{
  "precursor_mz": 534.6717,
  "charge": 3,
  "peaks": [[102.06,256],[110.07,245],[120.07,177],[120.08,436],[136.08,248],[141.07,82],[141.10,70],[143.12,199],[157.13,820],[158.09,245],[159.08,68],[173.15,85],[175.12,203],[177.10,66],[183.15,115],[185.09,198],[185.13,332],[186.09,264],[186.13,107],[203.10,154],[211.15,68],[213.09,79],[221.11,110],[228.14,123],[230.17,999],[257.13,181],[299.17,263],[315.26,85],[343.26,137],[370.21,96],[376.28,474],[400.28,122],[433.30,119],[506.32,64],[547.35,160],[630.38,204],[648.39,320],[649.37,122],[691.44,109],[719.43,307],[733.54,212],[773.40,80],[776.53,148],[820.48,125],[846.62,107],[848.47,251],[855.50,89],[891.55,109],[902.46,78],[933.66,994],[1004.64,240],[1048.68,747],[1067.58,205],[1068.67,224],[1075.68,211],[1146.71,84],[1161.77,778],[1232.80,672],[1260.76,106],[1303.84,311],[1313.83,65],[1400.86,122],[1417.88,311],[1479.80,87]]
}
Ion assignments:
- y1, 376.28
- y2, 733.54
- y3, 846.62
- y4, 933.66
- y5, 1048.68
- y6, 1161.77
- y7, 1232.80
- y8, 1303.84
- y9, 1417.88
- b2, 185.13
- b3, 299.17
- b4, 370.21
- y9-NH3, 1400.86
- a2, 157.13
- int(NA-CO), 158.09
- int(NA), 186.09
- int(LN), 228.14
- int(NAA), 257.13
- tag ion, 230.17
Peptide call: ALNAALDSIK(+229.16)K(+229.16) [very strong, 99%]
Modifications: a TMT 6/10/11-plex tag on K10 and a TMT 6/10/11-plex tag on K11 | Chemical formula: C66[13C]8H130N16[15N]2O20 | Bonds covered: 9 of 10 | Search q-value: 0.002 | Order not shown by the fragments: A1-L2

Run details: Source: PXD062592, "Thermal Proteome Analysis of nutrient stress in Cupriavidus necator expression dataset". The sample analysed here came from Cupriavidus necator H16. Sample conditions: strain: H16; material: cells. Enzyme: trypsin. Which instrument? Q Exactive. Peaks come from MaxQuant's processed lists, in which most multiply charged fragments are given as 1+.